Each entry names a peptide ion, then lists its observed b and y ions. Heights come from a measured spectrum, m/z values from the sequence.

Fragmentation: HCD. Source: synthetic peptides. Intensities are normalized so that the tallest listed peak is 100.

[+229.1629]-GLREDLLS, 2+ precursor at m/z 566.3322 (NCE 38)
[106.050, 1] y1+
[219.134, 3] y2+
[343.213, 3] b4++
[400.276, 3] b2+
[400.727, 100] b5++
[457.269, 23] b6++
[513.811, 21] b7++
[800.446, 5] b5+
[845.473, 2] y7+
[913.530, 4] b6+

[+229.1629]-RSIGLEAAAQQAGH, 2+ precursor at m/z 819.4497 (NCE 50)
[156.077, 100] y1+
[213.098, 36] y2+
[284.135, 6] y3+
[386.271, 9] b1+
[473.303, 3] b2+
[478.790, 15] b7++
[514.309, 7] b8++
[643.409, 4] b4+
[756.493, 4] b5+
[885.536, 15] b6+
[956.573, 4] b7+
[1027.610, 3] b8+
[1098.647, 2] b9+
[1226.705, 1] b10+

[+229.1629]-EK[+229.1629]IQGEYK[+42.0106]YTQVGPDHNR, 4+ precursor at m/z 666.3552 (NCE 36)
[175.119, 14] y1+
[213.614, 3] y3++
[289.162, 10] y2+
[319.654, 10] y5++
[348.165, 32] y6++
[358.739, 4] b2++
[397.699, 4] y7++
[415.281, 5] b3++
[426.221, 68] y3+
[479.310, 13] b4++
[507.821, 6] b5++
[541.248, 7] y4+
[572.342, 55] b6++
[580.991, 14] b10+++
[638.300, 32] y5+
[653.874, 60] b7++
[695.322, 88] y6+
[738.927, 100] b8++
[794.390, 43] y7+
[820.458, 21] b9++
[829.555, 3] b3+
[870.982, 8] b10++
[922.449, 10] y8+
[957.613, 3] b4+
[1023.497, 10] y9+
[1143.677, 3] b6+
[1186.560, 3] y10+

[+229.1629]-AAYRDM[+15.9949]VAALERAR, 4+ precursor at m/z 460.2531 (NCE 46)
[175.119, 100] y1+
[201.632, 25] y3++
[246.156, 34] y2+
[266.154, 5] y4++
[301.207, 53] b1+
[322.696, 8] y5++
[346.208, 12] b4++
[358.214, 16] y6++
[372.244, 78] b2+
[383.201, 4] y10+++
[393.733, 35] y7++
[402.257, 6] y3+
[403.722, 62] b5++
[443.267, 17] y8++
[477.239, 11] b6++
[526.773, 5] b7++
[531.300, 13] y4+
[535.308, 27] b3+
[562.292, 5] b8++
[597.811, 3] b9++
[644.384, 5] y5+
[715.421, 6] y6+
[786.458, 7] y7+

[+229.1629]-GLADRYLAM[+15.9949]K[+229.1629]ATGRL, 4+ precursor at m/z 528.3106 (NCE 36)
[345.224, 11] y3+
[371.724, 72] b5++
[400.276, 22] b2+
[437.787, 33] y6++
[446.272, 6] y4+
[453.256, 6] b6++
[471.313, 22] b3+
[508.968, 67] y11+++
[509.798, 11] b7++
[511.305, 28] y7++
[517.309, 28] y5+
[531.978, 17] b10+++
[545.316, 17] b8++
[546.823, 50] y8++
[555.657, 17] b11+++
[586.340, 100] b4+
[589.339, 11] b12+++
[603.366, 33] y9++
[608.346, 11] b13+++
[608.684, 17] y14+++
[684.897, 17] y10++

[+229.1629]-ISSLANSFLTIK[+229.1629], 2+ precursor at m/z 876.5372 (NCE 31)
[343.254, 59] b1+
[376.276, 100] y1+
[430.286, 26] b2+
[489.360, 35] y2+
[517.318, 29] b3+
[590.407, 51] y3+
[630.402, 45] b4+
[701.440, 44] b5+
[703.492, 30] y4+
[815.482, 31] b6+
[850.560, 21] y5+
[902.514, 28] b7+
[937.592, 29] y6+
[1049.583, 33] b8+
[1051.635, 43] y7+
[1122.672, 50] y8+
[1162.667, 39] b9+
[1235.756, 18] y9+
[1263.715, 34] b10+
[1322.788, 19] y10+
[1376.799, 21] b11+
[1409.820, 64] y11+

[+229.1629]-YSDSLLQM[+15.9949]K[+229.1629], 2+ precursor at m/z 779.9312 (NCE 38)
[376.276, 71] y1+
[393.234, 61] b1+
[480.266, 20] b2+
[523.311, 16] y2+
[595.292, 100] b3+
[651.370, 5] y3+
[682.325, 38] b4+
[764.454, 3] y4+
[795.409, 44] b5+
[908.493, 35] b6+
[964.570, 3] y6+
[1036.551, 20] b7+
[1166.629, 2] y8+

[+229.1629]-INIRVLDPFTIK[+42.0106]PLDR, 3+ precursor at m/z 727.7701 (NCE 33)
[175.119, 6] y1+
[363.745, 2] b4++
[500.283, 3] y4+
[527.335, 100] b7++
[649.395, 1] b9++
[670.388, 1] y5+
[699.919, 2] b10++
[756.461, 1] b11++
[783.472, 1] y6+
[841.514, 3] b12++
[884.520, 1] y7+
[1004.096, 2] b15++
[1128.641, 23] y9+

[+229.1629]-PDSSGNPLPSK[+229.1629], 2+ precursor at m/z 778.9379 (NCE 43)
[327.223, 1] b1+
[376.276, 34] y1+
[442.250, 62] b2+
[463.308, 13] y2+
[529.282, 13] b3+
[560.361, 100] y3+
[616.314, 12] b4+
[673.335, 20] b5+
[673.445, 5] y4+
[770.497, 14] y5+
[787.378, 68] b6+
[884.431, 16] b7+
[941.562, 1] y7+
[997.515, 7] b8+
[1115.626, 2] y9+